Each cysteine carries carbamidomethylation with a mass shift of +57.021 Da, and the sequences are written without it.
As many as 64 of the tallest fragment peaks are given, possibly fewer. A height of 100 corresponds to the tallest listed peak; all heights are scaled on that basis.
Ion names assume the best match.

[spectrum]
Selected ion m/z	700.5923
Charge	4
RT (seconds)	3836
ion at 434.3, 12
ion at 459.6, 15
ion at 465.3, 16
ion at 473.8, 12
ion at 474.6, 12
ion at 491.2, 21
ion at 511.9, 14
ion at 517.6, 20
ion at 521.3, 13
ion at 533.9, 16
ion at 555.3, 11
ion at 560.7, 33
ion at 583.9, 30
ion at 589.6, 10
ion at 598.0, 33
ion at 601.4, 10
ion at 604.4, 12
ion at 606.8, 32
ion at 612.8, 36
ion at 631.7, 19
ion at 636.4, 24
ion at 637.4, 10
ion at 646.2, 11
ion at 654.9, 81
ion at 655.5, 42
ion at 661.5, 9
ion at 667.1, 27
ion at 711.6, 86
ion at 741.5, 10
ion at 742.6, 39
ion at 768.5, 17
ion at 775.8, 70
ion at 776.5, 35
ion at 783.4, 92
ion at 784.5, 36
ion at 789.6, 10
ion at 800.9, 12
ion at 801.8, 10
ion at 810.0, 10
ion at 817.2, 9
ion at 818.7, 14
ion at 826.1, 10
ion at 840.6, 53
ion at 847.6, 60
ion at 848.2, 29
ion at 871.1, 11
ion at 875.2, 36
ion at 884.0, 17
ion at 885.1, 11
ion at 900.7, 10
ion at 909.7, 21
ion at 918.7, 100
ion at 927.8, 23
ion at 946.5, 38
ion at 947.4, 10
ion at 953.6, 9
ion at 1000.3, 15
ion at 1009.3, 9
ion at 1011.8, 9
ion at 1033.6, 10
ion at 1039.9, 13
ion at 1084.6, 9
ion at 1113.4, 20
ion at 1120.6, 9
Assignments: 434.3 = y3 +TWK, 521.3 = y4 +S, 636.4 = y5 +D, 783.4 = y6 +F, 946.5 = y7 +Y, 1033.6 = y8 +S, 1120.6 = y9 +S, 533.9 = b10^2, 598.0 = b11^2 +Q, 654.9 = b12^2 +N, 711.6 = b13^2 +I, 775.8 = b14^2 +E, 840.6 = b15^2 +E, 884.0 = b16^2 +S, 927.8 = b17^2 +S, 1009.3 = b18^2 +Y, 918.7 = b17-H2O^2, 560.7 = b15^3 or y9^2, 637.4 = y5 isotope, 784.5 = y6 isotope, 947.4 = y7 isotope
Proposed sequence: RGPLFSHLSAQNIEESSYFDSTWK, probability 0.80; else RGPLFSHLSAQNLEESSYFDSTWK, probability 0.20
The I/L forms fit the peaks equally well.
Measured neutral mass: 2798.340 Da

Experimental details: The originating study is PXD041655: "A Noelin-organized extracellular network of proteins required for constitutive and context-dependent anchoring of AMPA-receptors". Species in the dataset: Mus musculus and Rattus norvegicus. The sample: method: Orbitrap Elite, nanoLC-MS/MS, CID top-10, positive; genotype: Noelin-1 knockout; treatment: affinity purification with anti-Noelin-1 antibody (commercial). Peptides were produced with trypsin as the protease. Tandem mass spectra were obtained by CID. Expect fragment mass errors of up to 0.5 m/z.